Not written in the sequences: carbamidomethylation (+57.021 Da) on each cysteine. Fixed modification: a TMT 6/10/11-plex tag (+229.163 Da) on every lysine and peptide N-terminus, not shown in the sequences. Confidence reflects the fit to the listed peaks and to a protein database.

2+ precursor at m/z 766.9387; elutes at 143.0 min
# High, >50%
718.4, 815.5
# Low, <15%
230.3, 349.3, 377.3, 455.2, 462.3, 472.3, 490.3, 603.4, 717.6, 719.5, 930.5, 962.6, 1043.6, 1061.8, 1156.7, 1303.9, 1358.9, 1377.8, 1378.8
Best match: FIIDPFVPAER [confident]
PTMs: only the fixed ones | Theoretical neutral mass: 1531.8602 Da | Precursor mass error: +1.8 ppm | Intensity explained: 93% | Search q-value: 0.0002 | From protein: rRNA metabolism protein (PAPYR_4666, A0ABQ8UPC4) | Protein's organism: Paratrimastix pyriformis | Order not shown by the fragments: P8-E10
Identified fragments: y7 815.5 | y6 718.4 | b7 1061.8 | b1 377.3 | b2 490.3 | y6 iso1 719.5 | b3 603.4 | y10 1156.7 | y8 930.5 | y4-NH3 455.2 | b6 962.6 | b10 1358.9 | a1 349.3 | a2 462.3

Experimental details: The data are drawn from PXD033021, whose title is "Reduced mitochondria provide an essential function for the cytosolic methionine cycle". The sample was sourced from Paratrimastix pyriformis. Experimental condition: material: cells; tmt channels: differential centrifugation subcellular fractions (LOPIT). Cleavage enzyme: trypsin. Instrument = Orbitrap Fusion; fragmentation = CID. Fragments were measured at unit resolution, so match them within 0.5 m/z.